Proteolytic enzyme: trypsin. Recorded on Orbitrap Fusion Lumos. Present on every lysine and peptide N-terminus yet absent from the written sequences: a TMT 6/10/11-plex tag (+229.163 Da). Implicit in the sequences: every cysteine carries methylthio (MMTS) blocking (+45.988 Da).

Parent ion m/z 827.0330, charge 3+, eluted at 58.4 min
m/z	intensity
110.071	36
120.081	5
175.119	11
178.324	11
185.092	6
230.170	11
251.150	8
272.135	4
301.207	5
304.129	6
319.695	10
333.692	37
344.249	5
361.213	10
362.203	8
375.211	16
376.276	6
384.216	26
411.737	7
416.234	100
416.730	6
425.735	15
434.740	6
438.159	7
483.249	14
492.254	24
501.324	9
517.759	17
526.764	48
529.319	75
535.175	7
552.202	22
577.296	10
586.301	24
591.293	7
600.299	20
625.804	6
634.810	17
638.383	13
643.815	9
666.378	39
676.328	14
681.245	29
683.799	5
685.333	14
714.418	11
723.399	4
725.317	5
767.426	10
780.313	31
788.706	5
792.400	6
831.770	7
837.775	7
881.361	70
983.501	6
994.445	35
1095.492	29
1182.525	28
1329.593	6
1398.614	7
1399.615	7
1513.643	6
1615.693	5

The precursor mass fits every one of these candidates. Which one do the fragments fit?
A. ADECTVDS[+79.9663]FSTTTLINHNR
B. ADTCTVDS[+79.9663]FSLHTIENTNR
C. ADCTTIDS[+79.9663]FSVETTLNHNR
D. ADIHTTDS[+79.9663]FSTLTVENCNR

It is D, ADIHTTDS[+79.9663]FSTLTVENCNR.

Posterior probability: 99%
Interpreted peaks:
110.071  H immonium
120.081  F immonium
175.119  y1
230.170  intact tag
251.150  internal IH
272.135  y2-NH3
301.207  b1
333.692  b4^2+
375.211  b5-H2O^2+
384.216  b5^2+
416.234  b2
425.735  b6-H2O^2+
434.740  b6^2+
438.159  y3
483.249  b7-H2O^2+
492.254  b7^2+
501.324  a3
526.764  b8-H3PO4^2+
529.319  b3
535.175  y4-NH3
552.202  y4
600.299  b9-H3PO4^2+
638.383  a4
643.815  b10-H3PO4^2+
666.378  b4
681.245  y5
683.799  b10-H2O^2+
767.426  b5
780.313  y6
881.361  y7
983.501  b7
994.445  y8
1095.492  y9
1182.525  y10
1329.593  y11
1398.614  y12-H3PO4
1399.615  y12-H3PO4 isotope
1513.643  y13-H3PO4